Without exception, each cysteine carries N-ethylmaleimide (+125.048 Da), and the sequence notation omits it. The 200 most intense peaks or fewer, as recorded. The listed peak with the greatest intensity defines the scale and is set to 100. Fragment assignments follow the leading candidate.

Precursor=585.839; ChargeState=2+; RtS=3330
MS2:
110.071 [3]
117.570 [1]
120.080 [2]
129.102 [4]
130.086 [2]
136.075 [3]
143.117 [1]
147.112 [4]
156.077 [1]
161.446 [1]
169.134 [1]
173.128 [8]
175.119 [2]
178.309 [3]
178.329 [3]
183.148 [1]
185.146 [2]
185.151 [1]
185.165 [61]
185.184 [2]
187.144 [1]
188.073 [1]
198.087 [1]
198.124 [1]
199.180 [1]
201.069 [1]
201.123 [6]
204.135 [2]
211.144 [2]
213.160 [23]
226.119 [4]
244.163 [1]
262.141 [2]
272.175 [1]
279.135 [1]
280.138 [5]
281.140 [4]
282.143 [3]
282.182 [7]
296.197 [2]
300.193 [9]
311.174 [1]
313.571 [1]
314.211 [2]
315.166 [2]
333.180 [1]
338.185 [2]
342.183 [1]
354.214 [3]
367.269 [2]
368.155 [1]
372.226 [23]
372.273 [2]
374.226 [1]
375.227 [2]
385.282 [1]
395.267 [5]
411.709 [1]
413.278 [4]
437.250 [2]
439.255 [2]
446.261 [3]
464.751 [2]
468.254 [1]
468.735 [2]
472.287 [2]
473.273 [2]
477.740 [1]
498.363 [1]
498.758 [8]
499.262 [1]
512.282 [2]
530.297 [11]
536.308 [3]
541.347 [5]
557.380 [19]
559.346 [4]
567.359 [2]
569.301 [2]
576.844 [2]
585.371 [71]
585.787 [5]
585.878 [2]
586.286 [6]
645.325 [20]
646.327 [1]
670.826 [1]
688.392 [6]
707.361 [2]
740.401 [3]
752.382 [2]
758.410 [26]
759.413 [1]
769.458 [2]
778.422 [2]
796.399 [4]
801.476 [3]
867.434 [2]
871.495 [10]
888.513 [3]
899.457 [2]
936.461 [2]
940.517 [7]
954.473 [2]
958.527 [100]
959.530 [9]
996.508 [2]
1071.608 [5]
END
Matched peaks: 147.112 [y1], 372.226 [y3], 473.273 [y4], 530.297 [y5], 645.325 [y6], 758.410 [y7], 871.495 [y8], 958.527 [y9], 1071.608 [y10], 536.308 [y10²⁺], 213.160 [b2], 300.193 [b3], 413.278 [b4], 129.102 [y1-H2O], 130.086 [y1-NH3], 354.214 [y3-H2O], 512.282 [y5-H2O], 740.401 [y7-H2O], 940.517 [y9-H2O], 282.182 [b3-H2O], 395.267 [b4-H2O], 185.165 [a2], 385.282 [a4], 576.844 [precursor-H2O²⁺], 173.128 [int. IS-CO], 198.124 [int. PQ-CO], 201.123 [int. IS], 226.119 [int. PQ], 296.197 [int. ISL-H2O], 314.211 [int. ISL], 646.327 [y6 iso1], 759.413 [y7 iso1], 959.530 [y9 iso1]
Best match: VISLLDGTPQK
Match confidence: near certain
Theoretical neutral mass: 1169.6656 Da
Matched intensity: 60%
Bond coverage: 9 of 10
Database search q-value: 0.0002
Neutral mass: 1169.663 Da
Residues whose order the peaks leave open: P9-Q10

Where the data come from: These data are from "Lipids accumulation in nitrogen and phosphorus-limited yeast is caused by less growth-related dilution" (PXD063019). Species listed for the study: Yarrowia lipolytica and Rhodotorula toruloides. Digestion of the proteins employed trypsin. Which fragmentation method? HCD.